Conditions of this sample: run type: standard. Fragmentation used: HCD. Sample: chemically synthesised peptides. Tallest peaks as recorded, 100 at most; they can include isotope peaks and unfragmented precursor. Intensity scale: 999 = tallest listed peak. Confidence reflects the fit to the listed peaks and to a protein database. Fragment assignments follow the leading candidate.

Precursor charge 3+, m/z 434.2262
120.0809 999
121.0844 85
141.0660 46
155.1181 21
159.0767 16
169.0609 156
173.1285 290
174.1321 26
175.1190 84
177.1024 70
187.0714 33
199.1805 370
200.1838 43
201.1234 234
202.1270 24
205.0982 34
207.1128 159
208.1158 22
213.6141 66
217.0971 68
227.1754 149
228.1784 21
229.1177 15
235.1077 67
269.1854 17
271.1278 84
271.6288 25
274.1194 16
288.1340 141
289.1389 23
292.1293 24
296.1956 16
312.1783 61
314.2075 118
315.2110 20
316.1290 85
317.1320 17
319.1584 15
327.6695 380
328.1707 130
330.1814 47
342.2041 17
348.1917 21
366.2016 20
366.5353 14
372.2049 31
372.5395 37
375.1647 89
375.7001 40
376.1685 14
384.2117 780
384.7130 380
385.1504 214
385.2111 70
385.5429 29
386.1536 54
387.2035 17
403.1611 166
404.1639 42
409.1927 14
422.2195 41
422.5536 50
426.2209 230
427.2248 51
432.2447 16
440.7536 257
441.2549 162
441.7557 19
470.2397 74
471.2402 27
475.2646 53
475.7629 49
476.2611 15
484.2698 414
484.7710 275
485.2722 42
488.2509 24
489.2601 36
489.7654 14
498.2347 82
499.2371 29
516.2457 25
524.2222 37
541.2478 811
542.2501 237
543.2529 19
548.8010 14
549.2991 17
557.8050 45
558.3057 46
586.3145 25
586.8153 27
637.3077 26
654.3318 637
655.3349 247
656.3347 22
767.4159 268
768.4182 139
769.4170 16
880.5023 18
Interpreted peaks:
120.0809  Imm-F
121.0844  Imm-F isotope
159.0767  a2+
169.0609  b2-H2O+
173.1285  SL-CO internal
174.1321  SL-CO internal isotope
175.1190  y1+
187.0714  b2+
199.1805  LL-CO internal
200.1838  LL-CO internal isotope
201.1234  SL internal
202.1270  SL internal isotope
205.0982  y3-NH3++
207.1128  FS-CO internal
208.1158  FS-CO internal isotope
213.6141  y3++
217.0971  FS-H2O internal
227.1754  LL internal
228.1784  LL internal isotope
229.1177  ID internal
235.1077  FS internal
271.1278  y4++
271.6288  y4++ isotope
274.1194  GFS-H2O internal
292.1293  GFS internal
296.1956  SLL-H2O internal
312.1783  y2+
314.2075  SLL internal
315.2110  SLL internal isotope
316.1290  b3-H2O+
317.1320  b3-H2O+ isotope
319.1584  y5-NH3++
327.6695  y5++
328.1707  y5++ isotope
330.1814  FSL-H2O internal
342.2041  LID internal
348.1917  FSL internal
372.2049  y9+++
372.5395  y9+++ isotope
375.7001  y6-NH3++
384.2117  y6++
384.7130  y6++ isotope
385.2111  y6++ 2nd isotope
403.1611  b4-H2O+
404.1639  b4-H2O+ isotope
409.1927  y3-NH3+
426.2209  y3+
427.2248  y3+ isotope
432.2447  y7-NH3++
440.7536  y7++
441.2549  y7++ isotope
441.7557  y7++ 2nd isotope
475.2646  y8-H2O++
475.7629  y8-H2O++ isotope
476.2611  y8-H2O++ 2nd isotope
484.2698  y8++
484.7710  y8++ isotope
485.2722  y8++ 2nd isotope
516.2457  b5-H2O+
524.2222  y4-NH3+
541.2478  y4+
542.2501  y4+ isotope
543.2529  y4+ 2nd isotope
548.8010  y9-H2O++
549.2991  y9-H2O++ isotope
557.8050  y9++
558.3057  y9++ isotope
586.3145  y10++
586.8153  y10++ isotope
637.3077  y5-NH3+
654.3318  y5+
655.3349  y5+ isotope
656.3347  y5+ 2nd isotope
767.4159  y6+
768.4182  y6+ isotope
769.4170  y6+ 2nd isotope
880.5023  y7+
Top hit: EGFSLLIDNHR
Est. probability: 99%
Molecular formula: C57H89N17O18; Theoretical neutral mass: 1299.6571 Da; Bonds covered: 10 of 10